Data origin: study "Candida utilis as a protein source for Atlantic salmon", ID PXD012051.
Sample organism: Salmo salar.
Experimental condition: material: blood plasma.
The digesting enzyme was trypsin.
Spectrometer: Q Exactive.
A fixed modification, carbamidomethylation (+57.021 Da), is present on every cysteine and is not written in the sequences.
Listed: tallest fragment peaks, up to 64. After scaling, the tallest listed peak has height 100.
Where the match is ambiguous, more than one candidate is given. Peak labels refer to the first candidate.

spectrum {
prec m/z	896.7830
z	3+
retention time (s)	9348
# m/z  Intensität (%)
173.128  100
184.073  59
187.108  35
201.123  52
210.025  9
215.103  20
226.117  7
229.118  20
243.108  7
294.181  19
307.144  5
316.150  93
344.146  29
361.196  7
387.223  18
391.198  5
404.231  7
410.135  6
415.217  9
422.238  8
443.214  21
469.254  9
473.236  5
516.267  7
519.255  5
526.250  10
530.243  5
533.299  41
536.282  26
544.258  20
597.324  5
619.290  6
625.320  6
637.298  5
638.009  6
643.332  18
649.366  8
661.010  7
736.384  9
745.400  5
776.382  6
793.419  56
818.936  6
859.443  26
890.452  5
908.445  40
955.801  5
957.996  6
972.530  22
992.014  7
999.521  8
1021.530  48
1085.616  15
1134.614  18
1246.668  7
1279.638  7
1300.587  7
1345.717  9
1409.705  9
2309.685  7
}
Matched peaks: 294.181 [y2], 422.238 [y3], 536.282 [y4], 649.366 [y5], 793.419 [y7], 908.445 [y8], 1021.530 [y9], 1134.614 [y10], 1409.705 [y12], 818.936 [y14++], 201.123 [b2], 316.150 [b3], 415.217 [b4], 544.258 [b5], 643.332 [b6], 404.231 [y3-H2O], 519.255 [y4-NH3], 1345.717 [y12-CH4SO], 526.250 [b5-H2O], 625.320 [b6-H2O], 173.128 [a2], 387.223 [a4], 516.267 [a5], 187.108 [int DV-CO], 215.103 [int DV], 229.118 [int ID], 243.108 [int NQ], 344.146 [int DVE], 410.135 [int MYD], 443.214 [int DVEV]
Shortlist:
  SIDVEVMYDKVM[Oxidation]QLLDGSINQFK (0.99)
Formula: C118H190N28O39S2
Calculated monoisotopic mass: 2687.3186 Da
Matched intensity: 69%
Bond coverage: 15 of 22
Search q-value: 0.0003
Precursor neutral mass: 2687.327 Da
Order not shown by the fragments: S1-I2, M7-D9, K10-V11, M12-Q13, G17-S18, F22-K23